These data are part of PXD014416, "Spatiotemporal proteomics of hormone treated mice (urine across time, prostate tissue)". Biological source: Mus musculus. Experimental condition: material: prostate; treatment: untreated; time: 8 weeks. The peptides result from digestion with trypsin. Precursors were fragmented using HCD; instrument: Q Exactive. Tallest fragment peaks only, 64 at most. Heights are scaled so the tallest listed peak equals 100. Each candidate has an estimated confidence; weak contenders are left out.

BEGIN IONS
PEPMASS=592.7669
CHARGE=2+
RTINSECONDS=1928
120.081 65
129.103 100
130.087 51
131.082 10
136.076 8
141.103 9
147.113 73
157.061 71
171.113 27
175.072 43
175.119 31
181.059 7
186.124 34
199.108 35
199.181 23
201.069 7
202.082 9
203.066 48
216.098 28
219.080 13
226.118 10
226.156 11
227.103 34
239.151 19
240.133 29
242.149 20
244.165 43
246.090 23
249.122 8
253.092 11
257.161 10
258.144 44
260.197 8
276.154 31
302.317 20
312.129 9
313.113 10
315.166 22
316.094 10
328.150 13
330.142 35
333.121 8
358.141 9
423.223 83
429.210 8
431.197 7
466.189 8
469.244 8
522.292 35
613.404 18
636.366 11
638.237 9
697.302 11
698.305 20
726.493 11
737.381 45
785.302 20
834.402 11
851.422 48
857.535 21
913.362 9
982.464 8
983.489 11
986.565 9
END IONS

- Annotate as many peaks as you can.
  120.081 is Imm-F; 129.103 is y1-H2O; 130.087 is y1-NH3; 147.113 is y1; 175.072 is a2; 203.066 is b2; 258.144 is y2-H2O; 276.154 is y2; 312.129 is internal NSQ-H2O; 315.166 is internal SQV; 316.094 is b3-H2O; 330.142 is internal NSQ; 333.121 is internal MNS; 423.223 is y3; 429.210 is internal NSQV; 522.292 is y4; 737.381 is y6; 834.402 is y7-NH3; 851.422 is y7; 982.464 is y8

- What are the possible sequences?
  SDMNSQVFEK [0.99]

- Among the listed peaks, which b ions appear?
  b2.

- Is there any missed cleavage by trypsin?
  Count: 0.

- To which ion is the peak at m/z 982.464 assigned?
  At m/z 982.464 the ion is y8, which denotes the last 8 residues (MNSQVFEK), charge 1+.

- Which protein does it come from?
  Transport and Golgi organization protein 1 homolog (Mia3, Q8BI84), residues 732 to 741.